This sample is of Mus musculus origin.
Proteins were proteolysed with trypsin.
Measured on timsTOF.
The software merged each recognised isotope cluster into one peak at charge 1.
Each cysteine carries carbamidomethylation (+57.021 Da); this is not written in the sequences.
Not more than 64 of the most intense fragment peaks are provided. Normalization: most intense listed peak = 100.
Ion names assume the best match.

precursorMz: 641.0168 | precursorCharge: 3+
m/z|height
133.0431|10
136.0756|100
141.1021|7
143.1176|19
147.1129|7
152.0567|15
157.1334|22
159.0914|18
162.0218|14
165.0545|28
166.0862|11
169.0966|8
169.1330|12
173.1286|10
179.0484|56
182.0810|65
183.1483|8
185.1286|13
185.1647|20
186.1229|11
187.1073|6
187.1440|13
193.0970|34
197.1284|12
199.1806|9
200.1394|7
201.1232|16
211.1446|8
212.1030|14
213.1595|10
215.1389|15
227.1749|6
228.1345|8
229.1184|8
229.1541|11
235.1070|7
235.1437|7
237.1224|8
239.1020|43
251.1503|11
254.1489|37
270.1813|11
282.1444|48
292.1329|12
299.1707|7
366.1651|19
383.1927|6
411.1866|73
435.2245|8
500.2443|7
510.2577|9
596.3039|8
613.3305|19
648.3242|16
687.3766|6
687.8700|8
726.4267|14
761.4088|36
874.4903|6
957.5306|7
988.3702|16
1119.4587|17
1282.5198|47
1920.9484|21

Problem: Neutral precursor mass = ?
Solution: 1920.029 Da, the result of (m/z minus 1.00728) times 3.

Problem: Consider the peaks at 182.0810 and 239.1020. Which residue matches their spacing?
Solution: The residue matching the gap of 57.0210 is glycine (G), residue mass 57.0215.

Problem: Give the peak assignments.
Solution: 136.0756 imm(Y); 159.0914 imm(W); 169.0966 b2-NH3; 182.0810 y1; 186.1229 b2; 239.1020 y2; 254.1489 internal PVG; 299.1707 internal NAL; 435.2245 y4; 500.2443 b5; 596.3039 b6-NH3; 613.3305 b6; 648.3242 internal PNWLH; 687.3766 b12++; 726.4267 b7; 761.4088 internal PNWLHL

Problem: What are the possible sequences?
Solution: GKENALLPNWLHLPVGY
Confidence: 0.99

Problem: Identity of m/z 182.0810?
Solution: m/z: 182.0810 | Ion: y1 | Description: the last residue (Y), charge 1+